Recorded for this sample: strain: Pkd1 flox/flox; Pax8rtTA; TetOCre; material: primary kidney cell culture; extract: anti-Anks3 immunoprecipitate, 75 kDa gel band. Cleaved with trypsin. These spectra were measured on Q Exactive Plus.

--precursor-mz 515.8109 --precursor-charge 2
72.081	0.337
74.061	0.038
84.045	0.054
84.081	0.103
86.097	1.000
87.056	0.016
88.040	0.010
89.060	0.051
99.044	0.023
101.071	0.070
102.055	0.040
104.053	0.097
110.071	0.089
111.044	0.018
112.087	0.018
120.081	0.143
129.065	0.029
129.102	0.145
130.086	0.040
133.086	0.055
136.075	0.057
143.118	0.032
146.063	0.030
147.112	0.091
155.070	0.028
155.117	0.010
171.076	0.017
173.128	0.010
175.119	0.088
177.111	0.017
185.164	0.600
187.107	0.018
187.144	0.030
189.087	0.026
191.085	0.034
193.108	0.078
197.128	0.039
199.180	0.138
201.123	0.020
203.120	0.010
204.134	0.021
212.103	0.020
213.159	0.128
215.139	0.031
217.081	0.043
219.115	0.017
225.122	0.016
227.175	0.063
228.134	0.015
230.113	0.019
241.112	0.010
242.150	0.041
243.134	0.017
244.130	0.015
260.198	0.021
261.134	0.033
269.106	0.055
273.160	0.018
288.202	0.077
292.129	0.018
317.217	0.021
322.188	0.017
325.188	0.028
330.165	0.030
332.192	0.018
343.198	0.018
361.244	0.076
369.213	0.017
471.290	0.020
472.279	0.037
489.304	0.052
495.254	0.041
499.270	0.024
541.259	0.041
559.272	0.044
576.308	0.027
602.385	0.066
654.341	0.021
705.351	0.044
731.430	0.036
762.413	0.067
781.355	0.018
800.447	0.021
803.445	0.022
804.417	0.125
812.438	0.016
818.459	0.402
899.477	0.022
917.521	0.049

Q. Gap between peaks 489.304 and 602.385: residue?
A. The gap is 113.081, which matches leucine or isoleucine (L/I), residue mass 113.084.

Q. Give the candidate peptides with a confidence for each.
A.
#1 LVSEIQTLK	0.99

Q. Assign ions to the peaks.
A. 72.081 (imm V), 74.061 (imm T), 84.045 (imm E-H2O), 84.081 (imm K-NH3), 86.097 (imm L/I), 101.071 (imm Q), 102.055 (imm E), 129.102 (y1-H2O), 130.086 (y1-NH3), 147.112 (y1), 185.164 (a2), 187.107 (int. VS), 187.144 (int. TL-CO), 189.087 (int. SE-CO), 197.128 (int. TL-H2O), 212.103 (int. QT-H2O), 213.159 (b2), 215.139 (int. TL), 217.081 (int. SE), 225.122 (int. EI-H2O), 230.113 (int. QT), 242.150 (int. IQ), 243.134 (int. EI), 260.198 (y2), 325.188 (int. IQT-H2O), 330.165 (int. SEI), 343.198 (int. IQT), 361.244 (y3), 471.290 (y4-H2O), 472.279 (y4-NH3), 489.304 (y4), 602.385 (y5), 731.430 (y6), 800.447 (y7-H2O), 818.459 (y7), 917.521 (y8)

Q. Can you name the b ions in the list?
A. b2.